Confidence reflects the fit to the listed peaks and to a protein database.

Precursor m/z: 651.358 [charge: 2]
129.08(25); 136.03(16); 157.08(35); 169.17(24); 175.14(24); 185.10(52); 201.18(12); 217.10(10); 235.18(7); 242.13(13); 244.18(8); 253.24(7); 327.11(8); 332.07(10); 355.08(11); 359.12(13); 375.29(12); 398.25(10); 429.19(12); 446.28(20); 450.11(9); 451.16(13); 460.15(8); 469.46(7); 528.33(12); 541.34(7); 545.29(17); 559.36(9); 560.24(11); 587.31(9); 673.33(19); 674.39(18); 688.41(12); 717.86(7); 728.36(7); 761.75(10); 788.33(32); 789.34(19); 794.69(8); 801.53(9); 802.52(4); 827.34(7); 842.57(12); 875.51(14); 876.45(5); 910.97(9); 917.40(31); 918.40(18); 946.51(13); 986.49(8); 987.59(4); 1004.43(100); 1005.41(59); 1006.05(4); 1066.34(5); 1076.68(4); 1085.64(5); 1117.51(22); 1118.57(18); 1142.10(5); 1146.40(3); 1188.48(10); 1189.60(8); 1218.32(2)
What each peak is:
- a_2, 157.08
- y_1, 175.14
- b_2, 185.10
- y_3, 375.29
- y_4-NH3, 429.19
- y_4, 446.28
- y_5-NH3, 528.33
- y_5, 545.29
- y_10^2, 559.36
- y_6, 673.33
- y_7, 788.33
- y_7+i, 789.34
- y_8, 917.40
- y_8+i, 918.40
- y_9-H2O, 986.49
- y_9-H2O+i, 987.59
- y_9, 1004.43
- y_9+i, 1005.41
- y_10, 1117.51
- y_10+i, 1118.57
- y_11, 1188.48
- y_11+i, 1189.60
Best hit: LAISEDQVATVR
Probability: 99%
Not ruled out: none
Mods: none | Monoisotopic mass: 1300.6987 Da | Share of listed intensity explained: 57% | Backbone bonds with an ion: 10 of 11 | Neutral mass: 1300.701 Da | Stretches of unproven order: T10-V11

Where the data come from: Sampled organism(s): Xenopus laevis. Sample conditions: material: egg extract; extract: biotinylated H3.3 N-terminal tail peptide pull-down, streptavidin beads. The proteins had been digested by trypsin. Measured on Orbitrap Fusion (HCD). Fragment masses are of low resolution, good to about 0.5 m/z.